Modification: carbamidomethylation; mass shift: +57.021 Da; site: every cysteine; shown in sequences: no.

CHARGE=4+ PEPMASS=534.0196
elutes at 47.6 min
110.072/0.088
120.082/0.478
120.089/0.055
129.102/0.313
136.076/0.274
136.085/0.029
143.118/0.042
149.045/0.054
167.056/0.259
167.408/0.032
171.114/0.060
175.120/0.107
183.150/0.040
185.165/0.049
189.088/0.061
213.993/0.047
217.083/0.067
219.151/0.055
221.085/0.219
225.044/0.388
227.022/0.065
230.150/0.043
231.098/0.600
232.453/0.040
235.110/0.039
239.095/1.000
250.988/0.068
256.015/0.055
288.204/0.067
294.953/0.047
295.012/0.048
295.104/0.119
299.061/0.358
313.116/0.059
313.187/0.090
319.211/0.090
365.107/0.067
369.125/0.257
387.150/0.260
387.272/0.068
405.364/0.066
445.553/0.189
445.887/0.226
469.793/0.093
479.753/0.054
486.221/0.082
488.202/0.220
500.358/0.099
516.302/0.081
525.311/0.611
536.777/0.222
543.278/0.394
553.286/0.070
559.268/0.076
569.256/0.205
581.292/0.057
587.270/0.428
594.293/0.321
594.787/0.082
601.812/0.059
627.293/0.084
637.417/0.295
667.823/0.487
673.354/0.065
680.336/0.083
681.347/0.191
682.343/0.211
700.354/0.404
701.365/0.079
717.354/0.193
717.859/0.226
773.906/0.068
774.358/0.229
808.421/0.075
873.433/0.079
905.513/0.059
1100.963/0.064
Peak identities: 110.072 H immonium, 120.082 F immonium, 136.076 Y immonium, 171.114 a2, 231.098 y2, 313.187 int. PSK, 387.150 int. PSSD, 445.553 y11^3+, 445.887 y11^3+ M+1, 486.221 int. PSSDV, 488.202 b5, 536.777 y9^2+, 543.278 y5, 569.256 b6-H2O, 587.270 b6, 594.293 y10^2+, 667.823 y11^2+, 680.336 y6, 682.343 b7-H2O, 700.354 b7, 717.354 y12^2+, 717.859 y12^2+ M+1, 773.906 y13^2+, 808.421 y7
Peptide: TPSSDVLVFDYTKHPSKPD (0.99)
Modified residues: none | Chemical formula: C96H145N23O32 | Monoisotopic mass: 2132.0426 Da | Precursor mass error: +3.1 ppm | Explained intensity: 46% | Backbone bonds with an ion: 10 of 18 | Source protein: Histone-binding protein RBBP4 (RBBP4, Q09028) | Location: 144-162 | Species: Homo sapiens | Order not shown by the fragments: T1-D5, Y11-T12, P15-K17, P18-D19

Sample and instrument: Sample origin: Homo sapiens. Fragmentation: HCD.